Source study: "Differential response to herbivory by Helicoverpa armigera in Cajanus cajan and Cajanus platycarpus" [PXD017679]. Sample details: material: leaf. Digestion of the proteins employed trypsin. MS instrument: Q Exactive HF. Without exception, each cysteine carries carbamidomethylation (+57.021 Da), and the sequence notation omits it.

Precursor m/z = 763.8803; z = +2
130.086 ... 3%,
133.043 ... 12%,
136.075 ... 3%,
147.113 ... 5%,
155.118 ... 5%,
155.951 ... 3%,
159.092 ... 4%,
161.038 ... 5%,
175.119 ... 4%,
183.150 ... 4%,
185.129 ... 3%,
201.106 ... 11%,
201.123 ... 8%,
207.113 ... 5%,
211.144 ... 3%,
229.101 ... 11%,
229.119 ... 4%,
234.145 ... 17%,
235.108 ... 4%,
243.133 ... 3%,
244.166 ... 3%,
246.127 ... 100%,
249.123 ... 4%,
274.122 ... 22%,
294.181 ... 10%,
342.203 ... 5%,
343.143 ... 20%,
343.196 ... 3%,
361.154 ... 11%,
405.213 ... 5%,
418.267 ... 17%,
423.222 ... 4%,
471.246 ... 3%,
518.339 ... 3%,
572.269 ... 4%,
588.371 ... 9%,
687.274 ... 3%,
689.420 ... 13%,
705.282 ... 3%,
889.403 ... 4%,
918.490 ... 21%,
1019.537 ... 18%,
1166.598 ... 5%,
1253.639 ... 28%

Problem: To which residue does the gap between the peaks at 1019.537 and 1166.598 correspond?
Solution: They sit 147.061 apart, and that matches phenylalanine (F) (residue mass 147.068).

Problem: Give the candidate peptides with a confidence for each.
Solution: CISFTGGDTGIAISK [very high, 99%]

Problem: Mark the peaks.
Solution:
- 147.113: y1
- 234.145: y2
- 418.267: y4
- 588.371: y6
- 689.420: y7
- 918.490: y10
- 1019.537: y11
- 1166.598: y12
- 1253.639: y13
- 274.122: b2
- 361.154: b3
- 130.086: y1-NH3
- 343.143: b3-H2O
- 133.043: a1
- 246.127: a2
- 185.129: internal IA
- 201.123: internal IS
- 207.113: internal SF-CO
- 235.108: internal SF
- 249.123: internal FT
- 343.196: internal TGIA

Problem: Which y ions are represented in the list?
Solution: y1, y2, y4, y6, y7, y10, y11, y12 and y13.